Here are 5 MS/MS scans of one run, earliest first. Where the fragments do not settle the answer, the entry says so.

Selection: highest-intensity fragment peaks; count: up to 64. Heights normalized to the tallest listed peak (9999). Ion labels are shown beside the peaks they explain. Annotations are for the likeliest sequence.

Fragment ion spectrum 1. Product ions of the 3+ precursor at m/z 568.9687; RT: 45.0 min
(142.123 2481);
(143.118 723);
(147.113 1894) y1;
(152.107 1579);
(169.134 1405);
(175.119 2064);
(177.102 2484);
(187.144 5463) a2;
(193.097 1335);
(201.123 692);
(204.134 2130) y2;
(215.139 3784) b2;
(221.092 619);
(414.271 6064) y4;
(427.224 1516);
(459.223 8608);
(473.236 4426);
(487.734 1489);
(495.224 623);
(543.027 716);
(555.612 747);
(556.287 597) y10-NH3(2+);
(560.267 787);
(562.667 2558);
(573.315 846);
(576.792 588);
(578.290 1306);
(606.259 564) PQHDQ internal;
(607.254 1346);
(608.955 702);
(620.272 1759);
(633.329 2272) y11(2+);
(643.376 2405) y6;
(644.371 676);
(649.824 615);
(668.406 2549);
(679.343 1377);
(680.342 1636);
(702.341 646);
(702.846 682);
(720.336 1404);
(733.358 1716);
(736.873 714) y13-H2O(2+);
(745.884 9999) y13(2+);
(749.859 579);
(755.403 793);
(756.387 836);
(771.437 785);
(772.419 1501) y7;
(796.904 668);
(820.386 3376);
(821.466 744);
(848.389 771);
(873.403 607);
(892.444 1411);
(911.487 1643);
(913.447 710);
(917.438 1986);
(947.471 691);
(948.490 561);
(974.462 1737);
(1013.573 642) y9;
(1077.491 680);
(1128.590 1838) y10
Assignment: LTPQHDQIQ[Deamidated]TQPLGK
Reliability: likely
Other candidates: LTPQHDQIQTQ[Deamidated]PLGK, unlikely
The peaks do not settle the modification site.

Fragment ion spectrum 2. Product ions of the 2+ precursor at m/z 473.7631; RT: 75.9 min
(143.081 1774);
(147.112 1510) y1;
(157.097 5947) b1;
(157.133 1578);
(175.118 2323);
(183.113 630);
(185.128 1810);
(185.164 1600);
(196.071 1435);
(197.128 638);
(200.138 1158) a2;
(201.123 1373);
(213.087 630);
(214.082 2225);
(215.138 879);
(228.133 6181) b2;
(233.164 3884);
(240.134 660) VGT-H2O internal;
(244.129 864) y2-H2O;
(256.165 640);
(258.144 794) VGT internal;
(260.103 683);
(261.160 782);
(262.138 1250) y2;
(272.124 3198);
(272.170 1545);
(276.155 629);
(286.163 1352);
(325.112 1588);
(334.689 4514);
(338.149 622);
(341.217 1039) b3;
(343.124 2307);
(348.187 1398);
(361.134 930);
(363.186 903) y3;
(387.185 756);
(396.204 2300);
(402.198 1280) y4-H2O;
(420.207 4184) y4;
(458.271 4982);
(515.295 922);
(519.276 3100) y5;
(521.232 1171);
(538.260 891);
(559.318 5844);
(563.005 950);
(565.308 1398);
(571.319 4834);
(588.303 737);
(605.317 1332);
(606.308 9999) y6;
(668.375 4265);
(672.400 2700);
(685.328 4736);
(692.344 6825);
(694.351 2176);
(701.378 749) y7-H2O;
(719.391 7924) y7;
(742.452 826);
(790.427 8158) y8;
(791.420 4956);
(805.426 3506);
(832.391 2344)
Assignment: [Carbamyl]-LALSVGTDK
Reliability: confident
Modifications: carbamylation on the N-terminus
Calculated mass: 945.5131 Da
Error: -1.5 ppm

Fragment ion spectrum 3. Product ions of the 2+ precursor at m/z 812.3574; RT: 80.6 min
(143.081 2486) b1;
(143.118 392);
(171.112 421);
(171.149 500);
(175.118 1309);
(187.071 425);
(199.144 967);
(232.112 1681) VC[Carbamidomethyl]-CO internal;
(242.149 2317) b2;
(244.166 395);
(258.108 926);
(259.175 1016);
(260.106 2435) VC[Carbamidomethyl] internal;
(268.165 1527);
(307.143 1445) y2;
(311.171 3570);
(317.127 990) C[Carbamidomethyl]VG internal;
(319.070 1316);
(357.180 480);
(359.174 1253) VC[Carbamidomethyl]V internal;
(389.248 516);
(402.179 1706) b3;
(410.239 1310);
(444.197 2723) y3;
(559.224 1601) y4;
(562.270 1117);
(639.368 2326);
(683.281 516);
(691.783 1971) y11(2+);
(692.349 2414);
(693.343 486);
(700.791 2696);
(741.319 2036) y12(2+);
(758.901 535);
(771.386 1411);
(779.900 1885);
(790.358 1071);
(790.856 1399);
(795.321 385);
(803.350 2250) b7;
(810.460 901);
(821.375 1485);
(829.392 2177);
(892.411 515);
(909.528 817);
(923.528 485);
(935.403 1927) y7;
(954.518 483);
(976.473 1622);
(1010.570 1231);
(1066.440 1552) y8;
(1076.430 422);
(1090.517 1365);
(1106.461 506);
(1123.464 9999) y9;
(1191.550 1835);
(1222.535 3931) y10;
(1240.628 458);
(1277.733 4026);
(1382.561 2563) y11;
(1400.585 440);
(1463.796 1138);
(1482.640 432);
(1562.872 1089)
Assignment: [Carbamyl]-VVC[Carbamidomethyl]VGMNYVDHC[Carbamidomethyl]K
Reliability: confident
Modifications: carbamylation on the N-terminus, carbamidomethylation on C3 and carbamidomethylation on C12
Calculated mass: 1622.7004 Da
Error: -0.1 ppm

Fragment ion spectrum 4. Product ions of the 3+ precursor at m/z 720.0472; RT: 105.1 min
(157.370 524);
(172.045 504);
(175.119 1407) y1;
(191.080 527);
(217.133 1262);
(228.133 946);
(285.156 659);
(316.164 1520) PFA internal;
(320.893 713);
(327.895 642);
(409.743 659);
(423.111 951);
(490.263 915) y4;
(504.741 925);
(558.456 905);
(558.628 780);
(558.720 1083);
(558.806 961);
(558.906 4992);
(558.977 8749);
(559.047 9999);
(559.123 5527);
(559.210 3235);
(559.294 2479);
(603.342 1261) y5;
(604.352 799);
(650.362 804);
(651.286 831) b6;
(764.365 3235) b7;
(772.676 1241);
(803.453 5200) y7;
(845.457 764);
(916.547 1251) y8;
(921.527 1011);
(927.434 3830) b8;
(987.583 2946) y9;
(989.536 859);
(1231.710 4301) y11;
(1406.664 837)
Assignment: AHQAN[Deamidated]QLYPFAISLIESVR
Reliability: possible
Other candidates: AHQANQ[Deamidated]LYPFAISLIESVR, unlikely; AHQ[Deamidated]ANQLYPFAISLIESVR, unlikely
The peaks do not settle the modification site.

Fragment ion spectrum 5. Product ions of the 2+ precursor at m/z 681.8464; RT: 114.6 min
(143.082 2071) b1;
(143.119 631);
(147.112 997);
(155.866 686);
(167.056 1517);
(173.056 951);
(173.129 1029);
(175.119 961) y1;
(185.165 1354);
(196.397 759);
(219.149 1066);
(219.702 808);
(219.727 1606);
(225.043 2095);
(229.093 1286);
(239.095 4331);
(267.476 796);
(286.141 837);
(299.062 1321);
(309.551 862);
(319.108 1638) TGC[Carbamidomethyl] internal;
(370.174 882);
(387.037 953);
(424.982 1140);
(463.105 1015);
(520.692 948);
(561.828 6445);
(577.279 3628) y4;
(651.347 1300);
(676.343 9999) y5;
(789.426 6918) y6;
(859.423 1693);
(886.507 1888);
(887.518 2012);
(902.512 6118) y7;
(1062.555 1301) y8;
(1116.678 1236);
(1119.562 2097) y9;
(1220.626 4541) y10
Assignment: [Carbamyl]-VTGC[Carbamidomethyl]LIVC[Carbamidomethyl]IER
Reliability: confident
Modifications: carbamylation on the N-terminus, carbamidomethylation on C4 and carbamidomethylation on C8
Calculated mass: 1361.6795 Da
Error: -0.9 ppm

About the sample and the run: The sample was taken from Homo sapiens. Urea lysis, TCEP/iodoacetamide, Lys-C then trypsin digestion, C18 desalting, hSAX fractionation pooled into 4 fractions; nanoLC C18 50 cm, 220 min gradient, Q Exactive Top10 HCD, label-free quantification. The proteins underwent trypsin digestion. Precursors were fragmented using HCD.